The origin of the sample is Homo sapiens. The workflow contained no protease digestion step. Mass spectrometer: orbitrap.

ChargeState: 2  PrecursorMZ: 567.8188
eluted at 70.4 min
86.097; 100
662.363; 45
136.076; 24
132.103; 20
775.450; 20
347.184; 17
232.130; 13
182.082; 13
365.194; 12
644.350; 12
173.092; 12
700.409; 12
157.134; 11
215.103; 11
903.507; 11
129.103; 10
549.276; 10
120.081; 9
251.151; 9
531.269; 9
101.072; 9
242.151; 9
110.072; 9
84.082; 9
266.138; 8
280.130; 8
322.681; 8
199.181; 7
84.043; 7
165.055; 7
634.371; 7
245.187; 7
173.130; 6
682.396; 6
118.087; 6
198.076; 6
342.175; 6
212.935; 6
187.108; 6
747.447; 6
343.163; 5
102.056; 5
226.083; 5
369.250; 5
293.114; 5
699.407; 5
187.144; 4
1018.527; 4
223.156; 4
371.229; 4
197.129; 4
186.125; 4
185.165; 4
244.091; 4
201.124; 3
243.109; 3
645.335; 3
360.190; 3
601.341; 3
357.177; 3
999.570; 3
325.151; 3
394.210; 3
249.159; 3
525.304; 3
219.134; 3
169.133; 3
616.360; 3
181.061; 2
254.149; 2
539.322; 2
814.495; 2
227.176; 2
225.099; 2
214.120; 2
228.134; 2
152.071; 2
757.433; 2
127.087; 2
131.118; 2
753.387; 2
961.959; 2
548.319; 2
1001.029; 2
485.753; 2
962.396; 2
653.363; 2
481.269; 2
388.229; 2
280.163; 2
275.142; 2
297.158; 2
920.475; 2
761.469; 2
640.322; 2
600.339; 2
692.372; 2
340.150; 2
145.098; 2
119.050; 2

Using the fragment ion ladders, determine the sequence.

The precursor appears at m/z 567.8188 with charge 2+; its neutral mass is 1133.623 Da.

The y series goes from the C-terminus, and its starting value is water plus a proton (19.018):
y1 118.087: +99.069 = V
y2 232.130: +114.043 = N
y3 360.190: +128.060 = Q
What remains between the final y ion and the whole peptide (MH+)? 774.44 = a gap, left open

We read the b series from the N-terminus, starting from a proton (1.007):
b2 251.151: +250.144 = a mass that would fit H + L/I
b3 365.194: +114.043 = N
b5 549.276: +184.082 = a mass that would fit P + S
b6 662.363: +113.087 = L/I
b7 775.450: +113.087 = L/I
b8 903.507: +128.057 = Q
Going from the last b ion to the whole peptide (MH+ minus water): 213.11 = a mass that would fit G + R, or N + V

From these steps alone: <250.144>N<184.082>LLQNV. L stands for leucine or isoleucine, which have the same mass.

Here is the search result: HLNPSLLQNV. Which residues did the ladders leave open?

250.144 Da is HL, whose residues add up to 250.143.
184.082 Da is PS, whose residues add up to 184.085.
Whole peptide: calculated 1133.619 Da, measured 1133.623.

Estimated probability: 0.99
Peak annotations: 118.087 -> y1 | 232.130 -> y2 | 360.190 -> y3 | 251.151 -> b2 | 365.194 -> b3 | 549.276 -> b5 | 275.142 -> b5^2 | 662.363 -> b6 | 775.450 -> b7 | 388.229 -> b7^2 | 903.507 -> b8 | 214.120 -> y2-18 | 215.103 -> y2-17 | 343.163 -> y3-17 | 347.184 -> b3-18 | 531.269 -> b5-18 | 266.138 -> b5-18^2 | 644.350 -> b6-18 | 645.335 -> b6-17 | 322.681 -> b6-18^2 | 757.433 -> b7-18 | 223.156 -> a2 | 634.371 -> a6 | 173.130 -> internal-SL-28 | 199.181 -> internal-LL-28 | 201.124 -> internal-SL | 227.176 -> internal-LL | 228.134 -> internal-LN | 242.151 -> internal-LQ | 243.109 -> internal-QN | 539.322 -> internal-PSLLQ | 653.363 -> internal-PSLLQN | 84.043 -> imm(Q-17) | 86.097 -> imm(L/I) | 101.072 -> imm(Q) | 110.072 -> imm(H)